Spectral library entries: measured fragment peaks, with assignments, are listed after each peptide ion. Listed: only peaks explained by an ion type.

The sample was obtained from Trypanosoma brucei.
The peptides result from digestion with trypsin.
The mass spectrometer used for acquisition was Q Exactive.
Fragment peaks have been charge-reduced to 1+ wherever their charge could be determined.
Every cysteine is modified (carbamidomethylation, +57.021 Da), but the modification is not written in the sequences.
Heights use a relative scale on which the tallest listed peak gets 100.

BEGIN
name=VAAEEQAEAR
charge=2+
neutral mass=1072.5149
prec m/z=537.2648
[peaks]
{101.071, 5} (imm. Q)
{102.055, 9} (imm. E)
{115.087, 7} (int(AA-CO))
{143.082, 9} (int(AA))
{143.118, 49} (a2)
{158.093, 2} (y1-NH3)
{171.113, 62} (b2)
{173.092, 11} (int(AE-CO))
{175.119, 12} (y1)
{201.087, 18} (int(AE))
{240.098, 5} (int(EQ-H2O))
{241.082, 3} (int(EE-H2O))
{242.150, 16} (b3)
{246.156, 22} (y2)
{258.109, 2} (int(EQ))
{259.093, 3} (int(EE))
{272.124, 5} (int(AAE))
{330.131, 3} (int(AEE))
{371.193, 2} (b4)
{375.199, 10} (y3)
{401.169, 2} (int(AAEE))
{446.236, 23} (y4)
{556.283, 2} (y5-H2O)
{557.271, 6} (y5-NH3)
{574.295, 33} (y5)
{685.322, 8} (y6-H2O)
{703.337, 59} (y6)
{814.373, 6} (y7-H2O)
{832.380, 45} (y7)
{903.417, 100} (y8)
{974.454, 39} (y9)
END
Est. probability: 99%